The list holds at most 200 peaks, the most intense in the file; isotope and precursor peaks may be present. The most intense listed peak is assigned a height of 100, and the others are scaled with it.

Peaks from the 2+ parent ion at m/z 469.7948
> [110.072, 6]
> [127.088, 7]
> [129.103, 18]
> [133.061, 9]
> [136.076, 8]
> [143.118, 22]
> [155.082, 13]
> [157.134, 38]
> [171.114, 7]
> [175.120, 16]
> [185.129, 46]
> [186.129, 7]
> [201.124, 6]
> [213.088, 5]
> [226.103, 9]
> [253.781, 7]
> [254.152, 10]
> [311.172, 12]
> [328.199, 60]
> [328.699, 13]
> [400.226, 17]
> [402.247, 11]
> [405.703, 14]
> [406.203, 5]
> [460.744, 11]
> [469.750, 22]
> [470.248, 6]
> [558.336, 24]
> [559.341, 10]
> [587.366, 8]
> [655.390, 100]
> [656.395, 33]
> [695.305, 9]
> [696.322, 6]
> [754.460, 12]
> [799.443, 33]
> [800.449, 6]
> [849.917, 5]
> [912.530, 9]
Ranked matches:
#1 AIVPGVVGAR (high)
PTMs: none
Calculated monoisotopic mass: 937.5709 Da
Error: +4.4 ppm
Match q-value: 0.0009
Observed mass: 937.575 Da
Order not fixed by the main ion series: A1-I2, G5-V6, V7-A9
Matched peaks:
int PG-CO 127.088
int PG 155.082
a2+ 157.134
y1+ 175.120
b2+ 185.129
int VPG 254.152
y7++ 328.199
y7++ isotope 328.699
y4+ 402.247
y6+ 558.336
y6+ isotope 559.341
y7+ 655.390
y7+ isotope 656.395
y8+ 754.460

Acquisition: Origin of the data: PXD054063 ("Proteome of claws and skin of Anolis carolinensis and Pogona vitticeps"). Species listed for the study: Anolis carolinensis and Pogona vitticeps. enzyme=trypsin. The spectra come from Orbitrap Exploris 480, and fragmentation was by HCD.